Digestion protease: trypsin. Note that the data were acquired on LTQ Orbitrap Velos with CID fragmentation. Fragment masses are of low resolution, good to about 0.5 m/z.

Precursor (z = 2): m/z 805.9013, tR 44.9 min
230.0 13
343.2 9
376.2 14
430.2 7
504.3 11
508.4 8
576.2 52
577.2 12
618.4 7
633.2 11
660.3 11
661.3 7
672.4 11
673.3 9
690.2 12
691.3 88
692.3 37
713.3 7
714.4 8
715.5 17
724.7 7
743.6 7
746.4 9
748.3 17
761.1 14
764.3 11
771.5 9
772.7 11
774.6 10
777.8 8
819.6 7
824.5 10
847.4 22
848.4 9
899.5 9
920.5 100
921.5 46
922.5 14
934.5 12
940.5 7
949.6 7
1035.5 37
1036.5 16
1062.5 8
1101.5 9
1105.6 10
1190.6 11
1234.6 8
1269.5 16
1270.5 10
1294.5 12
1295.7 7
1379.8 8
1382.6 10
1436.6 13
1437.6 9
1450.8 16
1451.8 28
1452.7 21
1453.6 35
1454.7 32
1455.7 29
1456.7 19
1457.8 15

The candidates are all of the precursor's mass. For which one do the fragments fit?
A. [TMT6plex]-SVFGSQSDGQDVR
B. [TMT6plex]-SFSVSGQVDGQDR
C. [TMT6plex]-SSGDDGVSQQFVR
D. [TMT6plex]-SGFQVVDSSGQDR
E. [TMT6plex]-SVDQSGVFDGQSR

Option C. Ion matches (b and y): 3 for A, 3 for B, 12 for C, 5 for D and 3 for E.

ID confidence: 0.99
Ions assigned: y8 at 920.5; b5 at 691.3; b4 at 576.2; y8 M+1 at 921.5; b5 M+1 at 692.3; y9 at 1035.5; b7 at 847.4; b6 at 748.3; y9 M+1 at 1036.5; a2 at 376.2; b12 at 1436.6; b8 at 934.5; y12 at 1294.5; b4 M+1 at 577.2; y6 at 764.3; y5-NH3 at 660.3; b10 at 1190.6; b12 M+1 at 1437.6; b7 M+1 at 848.4; y6-H2O at 746.4; b9 at 1062.5; y12 M+1 at 1295.7